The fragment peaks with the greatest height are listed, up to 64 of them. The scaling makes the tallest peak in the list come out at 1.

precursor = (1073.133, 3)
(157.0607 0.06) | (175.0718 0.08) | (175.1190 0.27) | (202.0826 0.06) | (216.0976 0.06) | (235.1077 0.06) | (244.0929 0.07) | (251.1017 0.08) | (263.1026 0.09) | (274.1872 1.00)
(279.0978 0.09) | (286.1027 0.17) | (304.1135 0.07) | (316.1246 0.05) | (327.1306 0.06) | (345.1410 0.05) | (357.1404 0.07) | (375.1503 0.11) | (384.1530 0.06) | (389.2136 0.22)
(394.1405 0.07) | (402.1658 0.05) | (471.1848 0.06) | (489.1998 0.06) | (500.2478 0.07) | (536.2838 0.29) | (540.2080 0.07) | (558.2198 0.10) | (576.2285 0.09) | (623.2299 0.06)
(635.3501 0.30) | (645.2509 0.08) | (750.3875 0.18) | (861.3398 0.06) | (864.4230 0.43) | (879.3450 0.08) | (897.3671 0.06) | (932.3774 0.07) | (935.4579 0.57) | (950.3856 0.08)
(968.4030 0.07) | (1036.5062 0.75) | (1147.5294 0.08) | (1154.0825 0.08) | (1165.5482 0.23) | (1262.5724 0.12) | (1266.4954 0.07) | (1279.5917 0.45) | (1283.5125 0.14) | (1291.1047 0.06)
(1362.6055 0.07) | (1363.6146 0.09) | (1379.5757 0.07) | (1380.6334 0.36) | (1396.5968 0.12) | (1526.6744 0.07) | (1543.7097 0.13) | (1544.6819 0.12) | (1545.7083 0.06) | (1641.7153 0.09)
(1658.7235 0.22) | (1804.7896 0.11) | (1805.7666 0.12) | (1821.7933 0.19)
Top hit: SSEAGGSSSFASNNIYDYTNETANDVFDVR
Est. probability: 99%
Modifications: none; Chemical formula: C135H197N37O55; Calculated mass: 3216.3756 Da; Intensity explained: 88%; Backbone bonds with an ion: 23 of 29; Protein's organism: Escherichia coli; Precursor neutral mass: 3216.377 Da
Explained peaks:
ion	m/z
y_1 +R	175.12
y_2 +V	274.19
y_3 +D	389.21
y_4 +F	536.28
y_5 +V	635.35
y_6 +D	750.39
y_7 +N	864.42
y_8 +A	935.46
y_9 +T	1036.51
y_10 +E	1165.55
y_11 +N	1279.59
y_12 +T	1380.63
y_13 +Y	1543.71
y_14 +D	1658.72
y_15 +Y	1821.79
b_2 +SS	175.07
b_3 +E	304.11
b_4 +A	375.15
b_6 +GG	489.20
b_7 +S	576.23
b_10 +SSF	897.37
b_11 +A	968.40
b_14 +SNN	1283.51
b_15 +I	1396.60
y_10-18	1147.53
y_11-17	1262.57
y_12-17	1363.61
y_13-17	1526.67
y_14-17	1641.72
b_2-18	157.06
b_3-18	286.10
b_4-18	357.14
b_6-18	471.18
b_7-18	558.22
b_8-18	645.25
b_10-18	879.35
b_11-18	950.39
b_14-17	1266.50
b_15-17	1379.58
SN internal	202.08
TN internal	216.10
SF internal	235.11
NE internal	244.09
YD-28 internal	251.10
FD internal	263.10
YD internal	279.10
SNN internal	316.12
TNE-18 internal	327.13
TNE internal	345.14

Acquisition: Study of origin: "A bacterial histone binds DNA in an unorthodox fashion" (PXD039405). Conditions of this sample: organism: Bdellovibrio bacteriovorus; material: cells; extract: whole cell extract; method: Q Exactive, HCD, 120 min gradient. Protease used: trypsin. The fragments were produced by HCD.